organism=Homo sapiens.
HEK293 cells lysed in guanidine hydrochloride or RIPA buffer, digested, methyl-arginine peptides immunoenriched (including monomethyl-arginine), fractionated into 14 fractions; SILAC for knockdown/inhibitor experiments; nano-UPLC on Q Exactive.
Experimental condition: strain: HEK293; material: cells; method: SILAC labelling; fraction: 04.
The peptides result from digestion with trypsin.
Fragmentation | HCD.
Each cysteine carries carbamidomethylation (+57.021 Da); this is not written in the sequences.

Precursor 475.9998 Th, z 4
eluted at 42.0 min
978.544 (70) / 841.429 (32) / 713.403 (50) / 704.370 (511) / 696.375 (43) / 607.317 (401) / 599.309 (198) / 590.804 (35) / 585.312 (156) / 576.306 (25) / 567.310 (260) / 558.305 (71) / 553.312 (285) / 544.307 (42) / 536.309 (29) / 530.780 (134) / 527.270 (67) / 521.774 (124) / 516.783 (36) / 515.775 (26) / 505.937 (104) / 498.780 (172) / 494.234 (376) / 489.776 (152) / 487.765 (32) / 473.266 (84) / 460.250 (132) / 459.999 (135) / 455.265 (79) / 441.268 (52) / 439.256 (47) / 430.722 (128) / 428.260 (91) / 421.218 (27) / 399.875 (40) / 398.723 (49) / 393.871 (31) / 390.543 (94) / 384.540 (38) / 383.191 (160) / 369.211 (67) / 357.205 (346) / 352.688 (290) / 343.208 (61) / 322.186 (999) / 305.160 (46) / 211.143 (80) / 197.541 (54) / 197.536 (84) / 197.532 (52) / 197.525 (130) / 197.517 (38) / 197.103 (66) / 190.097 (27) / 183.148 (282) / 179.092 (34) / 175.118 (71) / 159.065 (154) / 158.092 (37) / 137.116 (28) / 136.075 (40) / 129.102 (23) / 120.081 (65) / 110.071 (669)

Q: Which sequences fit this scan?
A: {"RRLTADM[Oxidation]ISHPLGDFR": "secure"}

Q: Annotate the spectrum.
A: immonium H (110.07), immonium F (120.08), y1-NH3 (158.09), y1 (175.12), internal-PL-CO (183.15), internal-PL (211.14), y2-NH3 (305.16), y2 (322.19), y6++ (352.69), b6++ (357.21), internal-PLGD (383.19), b10+++ (399.88), y7++ (421.22), b7++ (430.72), precursor-CH4SO++++ (460.00), precursor-CH4SO++++ isotope (460.25), y4 (494.23), b9-H2O++ (521.77), b14+++ (527.27), b9++ (530.78), b10++ (599.31), y5 (607.32), b6-NH3 (696.38), y6 (704.37), b6 (713.40), y7 (841.43)